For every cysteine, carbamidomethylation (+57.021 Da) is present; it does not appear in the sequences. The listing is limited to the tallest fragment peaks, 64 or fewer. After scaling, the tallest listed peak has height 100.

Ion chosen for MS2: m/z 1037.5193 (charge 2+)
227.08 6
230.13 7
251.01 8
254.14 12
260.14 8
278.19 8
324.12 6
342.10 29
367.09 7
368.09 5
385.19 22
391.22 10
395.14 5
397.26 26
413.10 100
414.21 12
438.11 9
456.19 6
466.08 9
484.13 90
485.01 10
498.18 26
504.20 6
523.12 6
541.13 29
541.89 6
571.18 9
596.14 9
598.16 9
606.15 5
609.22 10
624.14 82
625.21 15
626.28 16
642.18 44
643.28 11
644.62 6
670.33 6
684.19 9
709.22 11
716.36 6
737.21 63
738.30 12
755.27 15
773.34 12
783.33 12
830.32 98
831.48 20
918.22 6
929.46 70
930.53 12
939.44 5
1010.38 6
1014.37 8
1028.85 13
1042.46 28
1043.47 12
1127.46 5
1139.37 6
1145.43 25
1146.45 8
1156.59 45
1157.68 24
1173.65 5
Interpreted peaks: y2+ +LK at 260.14 | y3+ +H at 397.26 | y4+ +T at 498.18 | y5+ +Q at 626.28 | y6+ +F at 773.34 | y7+ +G at 830.32 | y8+ +V at 929.46 | y9+ +I at 1042.46 | y10+ +N at 1156.59 | b2+ +[Gln->pyro-Glu]-QD at 227.08 | b3+ +D at 342.10 | b4+ +A at 413.10 | b5+ +A at 484.13 | b6+ +G at 541.13 | b7+ +T at 642.18 | b8+ +L at 755.27 | b9+ +Y at 918.22 | b11+ +NI at 1145.43 | y5-NH3+ at 609.22 | b3-H2O+ at 324.12 | b4-H2O+ at 395.14 | b5-H2O+ at 466.08 | b6-H2O+ at 523.12 | b7-H2O+ at 624.14 | b8-H2O+ at 737.21 | b10-H2O+ at 1014.37 | b11-H2O+ at 1127.46 | a5+ at 456.19 | b4+ M+1 at 414.21 | b5+ M+1 at 485.01 | b7+ M+1 at 643.28 | y7+ M+1 at 831.48 | y8+ M+1 at 930.53 | y9+ M+1 at 1043.47 | b11+ M+1 at 1146.45 | y10+ M+1 at 1157.68
Peptide matches:
1. [Gln->pyro-Glu]-QDDAAGTLYNIVGFQTHLK - 0.99
Modifications: cyclisation to pyroglutamate on the N-terminus
Calculated monoisotopic mass: 2073.0167 Da
Precursor error: +3.5 ppm
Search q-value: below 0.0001
From protein: Methylenetetrahydrofolate--tRNA-(uracil-5-)-methyltransferase TrmFO (trmFO, P39815)
Protein positions: 267-285
Measured neutral mass: 2073.024 Da

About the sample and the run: Taxon: Bacillus subtilis subsp. subtilis NCIB 3610 = ATCC 6051 = DSM 10. The digestion used trypsin. Which fragmentation method? HCD. Fragment tolerance: 0.5 m/z.